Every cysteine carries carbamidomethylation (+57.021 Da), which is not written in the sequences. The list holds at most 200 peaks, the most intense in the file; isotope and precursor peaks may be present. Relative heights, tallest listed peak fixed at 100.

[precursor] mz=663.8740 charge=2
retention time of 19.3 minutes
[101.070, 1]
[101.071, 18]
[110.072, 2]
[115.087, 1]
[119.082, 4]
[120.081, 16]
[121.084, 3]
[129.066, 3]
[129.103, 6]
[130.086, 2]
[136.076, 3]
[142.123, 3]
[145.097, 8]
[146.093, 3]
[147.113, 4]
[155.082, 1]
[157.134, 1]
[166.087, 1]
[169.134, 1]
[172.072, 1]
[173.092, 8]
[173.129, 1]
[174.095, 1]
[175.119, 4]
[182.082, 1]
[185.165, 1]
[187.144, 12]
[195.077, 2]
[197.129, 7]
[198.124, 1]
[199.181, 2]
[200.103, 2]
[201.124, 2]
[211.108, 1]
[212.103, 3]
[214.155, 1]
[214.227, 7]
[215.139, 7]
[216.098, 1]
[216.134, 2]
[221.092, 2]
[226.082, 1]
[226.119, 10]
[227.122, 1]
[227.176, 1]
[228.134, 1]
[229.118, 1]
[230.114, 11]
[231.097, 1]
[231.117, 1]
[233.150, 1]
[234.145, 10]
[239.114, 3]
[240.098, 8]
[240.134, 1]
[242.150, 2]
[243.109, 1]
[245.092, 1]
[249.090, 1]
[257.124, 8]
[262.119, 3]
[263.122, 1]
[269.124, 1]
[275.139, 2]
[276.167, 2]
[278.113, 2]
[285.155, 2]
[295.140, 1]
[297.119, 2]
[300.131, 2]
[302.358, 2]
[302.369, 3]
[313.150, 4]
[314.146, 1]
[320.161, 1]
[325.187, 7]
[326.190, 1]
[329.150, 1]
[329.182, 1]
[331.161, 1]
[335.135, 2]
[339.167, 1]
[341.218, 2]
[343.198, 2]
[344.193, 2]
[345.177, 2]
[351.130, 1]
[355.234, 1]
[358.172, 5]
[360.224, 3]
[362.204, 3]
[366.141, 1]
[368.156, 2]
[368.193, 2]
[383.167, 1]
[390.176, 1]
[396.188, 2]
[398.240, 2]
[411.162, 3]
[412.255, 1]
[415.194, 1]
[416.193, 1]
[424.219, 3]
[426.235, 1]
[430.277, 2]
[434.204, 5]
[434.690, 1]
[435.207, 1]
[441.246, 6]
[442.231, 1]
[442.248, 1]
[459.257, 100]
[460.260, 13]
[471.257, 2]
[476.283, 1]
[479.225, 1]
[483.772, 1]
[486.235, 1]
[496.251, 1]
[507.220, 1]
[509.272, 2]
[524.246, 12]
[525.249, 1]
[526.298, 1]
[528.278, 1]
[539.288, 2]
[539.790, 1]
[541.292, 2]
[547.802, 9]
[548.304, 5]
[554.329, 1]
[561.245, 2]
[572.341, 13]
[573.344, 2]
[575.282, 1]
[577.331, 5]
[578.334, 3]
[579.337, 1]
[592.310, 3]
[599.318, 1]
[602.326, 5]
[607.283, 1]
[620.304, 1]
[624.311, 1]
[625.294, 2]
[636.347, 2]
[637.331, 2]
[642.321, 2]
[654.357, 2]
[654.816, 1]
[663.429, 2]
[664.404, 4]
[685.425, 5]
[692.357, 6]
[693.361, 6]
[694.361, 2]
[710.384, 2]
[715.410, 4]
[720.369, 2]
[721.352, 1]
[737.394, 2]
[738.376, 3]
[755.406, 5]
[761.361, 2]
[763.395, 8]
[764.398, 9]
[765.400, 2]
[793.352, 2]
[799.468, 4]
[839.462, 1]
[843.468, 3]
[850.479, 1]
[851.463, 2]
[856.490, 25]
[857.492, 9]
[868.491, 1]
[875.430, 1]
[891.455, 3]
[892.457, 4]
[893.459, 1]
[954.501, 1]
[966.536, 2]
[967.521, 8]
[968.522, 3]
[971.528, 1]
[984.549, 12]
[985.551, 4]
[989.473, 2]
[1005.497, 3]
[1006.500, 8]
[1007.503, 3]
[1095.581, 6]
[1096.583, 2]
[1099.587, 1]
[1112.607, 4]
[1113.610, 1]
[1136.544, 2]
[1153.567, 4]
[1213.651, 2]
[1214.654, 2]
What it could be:
#1 ITQQGNLLPQSK (prob. 99%)
Mods: none | Theoretical neutral mass: 1325.7303 Da | Bonds covered: 11 of 11 | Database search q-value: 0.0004 | Observed mass: 1325.733 Da | Order not shown by the fragments: none
Annotated peaks: 101.071: imm. Q, 129.103: y1-H2O, 130.086: y1-NH3, 147.113: y1, 172.072: internal GN, 187.144: a2, 197.129: b2-H2O, 198.124: internal PQ-CO, 199.181: internal LL-CO, 212.103: internal TQ-H2O, 215.139: b2, 216.098: internal QS, 216.134: y2-H2O, 226.119: internal PQ, 227.122: internal PQ isotope, 227.176: internal LL, 228.134: internal NL, 230.114: internal TQ, 231.117: internal TQ isotope, 234.145: y2, 257.124: internal QQ, 285.155: internal GNL, 295.140: internal PQS-H2O, 300.131: internal QGN, 313.150: internal PQS, 314.146: internal QQG, 325.187: b3-H2O, 326.190: b3-H2O isotope, 341.218: internal NLL, 343.198: b3, 344.193: y3-H2O, 345.177: y3-NH3, 358.172: internal TQQ, 362.204: y3, 398.240: internal GNLL, 415.194: internal TQQG, 426.235: internal LPQS, 441.246: y4-H2O, 442.231: y4-NH3, 442.248: y4-H2O isotope, 459.257: y4, 460.260: y4 isotope, 471.257: b4, 483.772: y9-H2O^2, 528.278: b5, 547.802: y10-H2O^2, 548.304: y10-H2O^2 isotope, 554.329: y5-H2O, 572.341: y5, 573.344: y5 isotope, 624.311: b6-H2O, 625.294: b6-NH3, 642.321: b6, 685.425: y6, 737.394: b7-H2O, 738.376: b7-NH3, 755.406: b7, 799.468: y7, 839.462: y8-NH3, 850.479: b8-H2O, 851.463: b8-NH3, 856.490: y8, 857.492: y8 isotope, 868.491: b8, 966.536: y9-H2O, 967.521: y9-NH3, 968.522: y9-NH3 isotope, 984.549: y9, 985.551: y9 isotope, 1095.581: y10-NH3, 1096.583: y10-NH3 isotope, 1112.607: y10, 1113.610: y10 isotope, 1213.651: y11, 1214.654: y11 isotope

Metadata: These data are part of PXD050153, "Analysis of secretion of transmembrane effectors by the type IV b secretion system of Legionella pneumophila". Species of origin: Legionella pneumophila. The protein sample was treated with trypsin for digestion. The instrument was Q Exactive, and the fragmentation method was HCD.